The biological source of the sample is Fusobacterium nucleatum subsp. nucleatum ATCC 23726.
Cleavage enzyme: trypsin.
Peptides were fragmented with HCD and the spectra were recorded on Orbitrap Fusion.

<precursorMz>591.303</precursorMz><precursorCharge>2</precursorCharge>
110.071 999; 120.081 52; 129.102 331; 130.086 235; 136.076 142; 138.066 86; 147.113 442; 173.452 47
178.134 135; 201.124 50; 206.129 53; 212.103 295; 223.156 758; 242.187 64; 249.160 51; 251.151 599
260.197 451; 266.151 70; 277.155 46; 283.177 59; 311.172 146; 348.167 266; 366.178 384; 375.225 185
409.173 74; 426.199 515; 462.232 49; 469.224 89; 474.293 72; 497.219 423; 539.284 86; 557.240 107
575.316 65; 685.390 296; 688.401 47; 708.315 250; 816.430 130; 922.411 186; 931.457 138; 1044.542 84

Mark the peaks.
y1 +K 147.113, y2 +L 260.197, y3 +D 375.225, y4 +V 474.293, y6 +PN 685.390, y7 +M 816.430, y8 +D 931.457, y9 +L 1044.542, b2 +HL 251.151, b3 +D 366.178, b4 +M 497.219, b6 +PN 708.315, b8 +VD 922.411, y1-H2O 129.102, y1-NH3 130.086, y2-H2O 242.187, b3-H2O 348.167, a2 223.156, a4 469.224, internal PN 212.103, internal PNV 311.172, internal PNVD 426.199, internal PNVDL 539.284, imm(H) 110.071

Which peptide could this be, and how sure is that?
HLDMPNVDLK
Probability: 99%
Close rivals: none

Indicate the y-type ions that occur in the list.
y1, y2, y3, y4, y6, y7, y8 and y9.

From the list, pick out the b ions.
b2, b3, b4, b6 and b8.

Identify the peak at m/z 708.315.
The ion b6 gives the peak at m/z 708.315; it corresponds to the first 6 residues (HLDMPN), charge 1+.